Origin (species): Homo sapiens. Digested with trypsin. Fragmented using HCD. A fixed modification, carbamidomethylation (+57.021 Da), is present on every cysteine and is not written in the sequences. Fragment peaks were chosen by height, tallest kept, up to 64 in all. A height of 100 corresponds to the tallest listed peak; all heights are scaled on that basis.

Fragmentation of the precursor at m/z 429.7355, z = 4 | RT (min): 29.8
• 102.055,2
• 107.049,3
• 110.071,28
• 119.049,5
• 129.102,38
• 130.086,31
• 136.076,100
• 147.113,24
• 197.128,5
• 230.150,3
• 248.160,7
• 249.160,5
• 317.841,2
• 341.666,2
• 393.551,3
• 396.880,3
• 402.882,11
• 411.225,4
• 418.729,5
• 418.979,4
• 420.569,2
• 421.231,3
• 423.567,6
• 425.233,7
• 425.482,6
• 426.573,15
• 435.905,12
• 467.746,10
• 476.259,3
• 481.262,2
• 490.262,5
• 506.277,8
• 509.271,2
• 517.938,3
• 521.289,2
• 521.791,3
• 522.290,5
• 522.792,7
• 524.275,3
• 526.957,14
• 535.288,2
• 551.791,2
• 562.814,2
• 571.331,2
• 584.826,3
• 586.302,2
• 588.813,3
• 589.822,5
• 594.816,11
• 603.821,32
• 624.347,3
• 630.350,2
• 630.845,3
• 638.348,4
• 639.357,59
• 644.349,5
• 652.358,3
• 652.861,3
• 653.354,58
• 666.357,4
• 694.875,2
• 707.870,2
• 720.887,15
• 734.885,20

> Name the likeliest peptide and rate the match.
1) HGRTETIRPASVYTK - 99%

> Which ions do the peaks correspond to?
{"y1": 147.113, "y2": 248.160, "y3": 411.225, "y14^3+": 526.957, "b6^2+": 341.666, "b8^2+": 476.259, "b8^3+": 317.841, "b11^2+": 603.821, "b11^3+": 402.882, "b12^2+": 653.354, "b12^3+": 435.905, "b13^2+": 734.885, "b13^3+": 490.262, "y1-H2O": 129.102, "y1-NH3": 130.086, "y2-H2O": 230.150, "b8-NH3^2+": 467.746, "b10-NH3^2+": 551.791, "b11-H2O^2+": 594.816, "b12-H2O^2+": 644.349, "precursor-H2O^4+": 425.233, "precursor-NH3^4+": 425.482, "E immonium": 102.055, "H immonium": 110.071, "Y immonium": 136.076}

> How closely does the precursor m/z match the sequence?
theoretical_mz=429.7351; error=+0.8 ppm.

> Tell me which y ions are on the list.
y1, y2, y3 and y14.